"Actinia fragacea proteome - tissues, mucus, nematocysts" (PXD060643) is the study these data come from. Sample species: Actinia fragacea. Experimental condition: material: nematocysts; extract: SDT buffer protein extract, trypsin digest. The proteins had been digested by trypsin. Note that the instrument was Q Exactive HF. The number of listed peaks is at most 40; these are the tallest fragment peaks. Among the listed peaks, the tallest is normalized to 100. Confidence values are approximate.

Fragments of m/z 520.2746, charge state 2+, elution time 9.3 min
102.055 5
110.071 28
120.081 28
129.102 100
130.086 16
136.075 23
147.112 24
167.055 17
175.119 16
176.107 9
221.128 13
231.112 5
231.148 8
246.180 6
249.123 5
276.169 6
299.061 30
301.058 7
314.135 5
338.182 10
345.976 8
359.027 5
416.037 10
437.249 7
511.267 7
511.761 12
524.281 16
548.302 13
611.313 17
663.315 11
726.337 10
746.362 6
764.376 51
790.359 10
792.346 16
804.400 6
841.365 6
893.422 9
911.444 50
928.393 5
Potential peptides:
  KFTDQSSVK (99%)
Molecular formula: C45H74N12O16
Matched intensity: 50%
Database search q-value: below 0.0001
Protein: Collagen alpha-1(XII) chain-like isoform X1 (LOC116294037, A0A6P8HM18)
Measured neutral mass: 1038.535 Da
Residues whose order the peaks leave open: T3-D4, Q5-S7
Peaks accounted for: 120.081 (imm F); 129.102 (y1-H2O); 130.086 (y1-NH3); 147.112 (y1); 246.180 (y2); 276.169 (b2); 511.267 (precursor-H2O²⁺); 511.761 (precursor-NH3²⁺); 548.302 (y5); 746.362 (y7-H2O); 764.376 (y7); 911.444 (y8)
Probable second peptide in the scan: IGHHSTSDDSSVYR, 3+, precursor 520.91. Ions: 175.119 (y1); 338.182 (y2); 437.249 (y3); 524.281 (y4); 611.313 (y5); 726.337 (y6); 841.365 (y7); 928.393 (y8)